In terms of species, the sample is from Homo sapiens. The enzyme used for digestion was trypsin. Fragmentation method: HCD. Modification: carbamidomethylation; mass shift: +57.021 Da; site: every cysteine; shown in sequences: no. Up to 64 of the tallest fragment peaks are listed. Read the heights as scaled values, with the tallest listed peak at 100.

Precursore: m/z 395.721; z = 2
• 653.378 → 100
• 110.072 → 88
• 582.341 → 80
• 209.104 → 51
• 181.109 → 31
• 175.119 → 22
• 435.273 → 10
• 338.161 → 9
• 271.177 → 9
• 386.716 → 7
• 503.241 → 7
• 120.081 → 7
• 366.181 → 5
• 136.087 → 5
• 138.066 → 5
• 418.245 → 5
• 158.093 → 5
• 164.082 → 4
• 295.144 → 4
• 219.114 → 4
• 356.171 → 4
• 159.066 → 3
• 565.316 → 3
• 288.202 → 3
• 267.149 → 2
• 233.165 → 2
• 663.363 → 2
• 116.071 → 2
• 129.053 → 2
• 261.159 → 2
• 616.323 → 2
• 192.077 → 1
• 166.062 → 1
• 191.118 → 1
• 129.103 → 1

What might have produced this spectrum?
HAFFLR
Confidence: 0.98

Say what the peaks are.
mz,ion
110.072,imm H
120.081,imm F
158.093,y1-NH3
175.119,y1
181.109,a2
191.118,int AF-CO
209.104,b2
219.114,int AF
233.165,int FL-CO
261.159,int FL
267.149,int FF-CO
271.177,y2-NH3
288.202,y2
295.144,int FF
338.161,b3-H2O
356.171,b3
366.181,int AFF
386.716,p-H2O^2+
418.245,y3-NH3
435.273,y3
503.241,b4
565.316,y4-NH3
582.341,y4
616.323,b5
653.378,y5

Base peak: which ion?
The peak at m/z 653.378 is assigned to y5, which represents the last 5 residues (AFFLR), charge 1+.

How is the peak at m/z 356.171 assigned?
The peak at m/z 356.171 is assigned to b3, which represents the first 3 residues (HAF), charge 1+.

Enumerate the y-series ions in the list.
y1, y2, y3, y4 and y5.